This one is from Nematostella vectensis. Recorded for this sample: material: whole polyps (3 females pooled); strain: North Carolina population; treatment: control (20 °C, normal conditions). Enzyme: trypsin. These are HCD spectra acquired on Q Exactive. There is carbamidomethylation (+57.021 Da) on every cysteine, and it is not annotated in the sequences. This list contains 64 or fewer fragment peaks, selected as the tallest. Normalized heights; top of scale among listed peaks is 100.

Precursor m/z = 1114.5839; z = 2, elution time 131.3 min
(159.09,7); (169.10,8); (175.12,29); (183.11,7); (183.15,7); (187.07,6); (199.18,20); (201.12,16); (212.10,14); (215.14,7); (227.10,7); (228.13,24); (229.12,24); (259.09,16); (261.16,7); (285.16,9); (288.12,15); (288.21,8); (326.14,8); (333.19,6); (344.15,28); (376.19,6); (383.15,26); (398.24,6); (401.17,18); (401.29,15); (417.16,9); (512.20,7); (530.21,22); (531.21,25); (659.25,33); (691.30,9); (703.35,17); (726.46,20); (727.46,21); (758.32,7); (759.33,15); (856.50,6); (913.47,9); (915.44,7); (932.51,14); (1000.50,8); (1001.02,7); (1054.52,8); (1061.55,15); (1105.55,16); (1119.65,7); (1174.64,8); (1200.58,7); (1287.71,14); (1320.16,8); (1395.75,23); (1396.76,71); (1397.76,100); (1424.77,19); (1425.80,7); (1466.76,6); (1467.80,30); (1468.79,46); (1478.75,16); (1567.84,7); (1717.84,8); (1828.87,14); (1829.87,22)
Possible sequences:
1) LDDFAELHLIEGLTDNATIK [high, 90%]
Elemental formula: C99H158N24O34 | Theoretical neutral mass: 2227.1372 Da | Precursor mass error: +7.2 ppm | Explained intensity: 16% | Cleavages seen: 9 of 19 | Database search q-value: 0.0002 | Protein match: Clu domain-containing protein (NEMVEDRAFT_v1g60050, A7RFD0) | Location: 37-56 | Taxon: Nematostella vectensis | Neutral mass: 2227.153 Da | Stretches of unproven order: L1-D2, F4-E6, G12-L13, T14-K20
Peak labels: 201.12 a2, 229.12 b2, 326.14 b3-H2O, 344.15 b3, 691.30 b6, 932.51 y9, 1054.52 b9, 1061.55 y10, 1174.64 y11, 1287.71 y12, 1424.77 y13, 1466.76 b13